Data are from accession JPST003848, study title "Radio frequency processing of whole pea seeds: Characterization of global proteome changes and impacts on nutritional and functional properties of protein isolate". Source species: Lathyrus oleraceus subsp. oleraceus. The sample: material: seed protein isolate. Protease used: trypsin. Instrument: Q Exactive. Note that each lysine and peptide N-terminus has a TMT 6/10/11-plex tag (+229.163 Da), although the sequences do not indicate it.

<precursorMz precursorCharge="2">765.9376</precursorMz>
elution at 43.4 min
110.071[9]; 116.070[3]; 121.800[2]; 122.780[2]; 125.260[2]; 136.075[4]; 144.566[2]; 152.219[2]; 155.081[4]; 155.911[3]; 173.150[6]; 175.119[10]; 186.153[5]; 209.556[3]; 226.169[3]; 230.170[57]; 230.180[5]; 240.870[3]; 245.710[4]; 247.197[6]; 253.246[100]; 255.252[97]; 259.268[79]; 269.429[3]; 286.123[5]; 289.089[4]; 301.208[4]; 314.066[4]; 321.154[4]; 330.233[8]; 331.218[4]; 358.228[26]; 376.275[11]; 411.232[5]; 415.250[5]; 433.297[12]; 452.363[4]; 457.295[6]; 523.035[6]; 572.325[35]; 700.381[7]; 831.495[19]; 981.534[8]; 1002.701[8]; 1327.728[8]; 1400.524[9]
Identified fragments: 376.275 is y_1 +K | 433.297 is y_2 +G | 831.495 is y_6 | 358.228 is b_1 +Q | 457.295 is b_2 +V | 572.325 is b_3 +D | 700.381 is b_4 +Q | 330.233 is a_1 | 286.123 is int(PGM) | 230.170 is whole tag
Hits:
  QVDQPGMIGK - 99%
Mods: only the fixed ones
Chemical formula: C61[13C]8H117N15[15N]2O19S
Precursor error: -2.3 ppm
Cleavages seen: 6 of 9
Neutral mass: 1529.861 Da
Residues the ladder does not order: P5-I8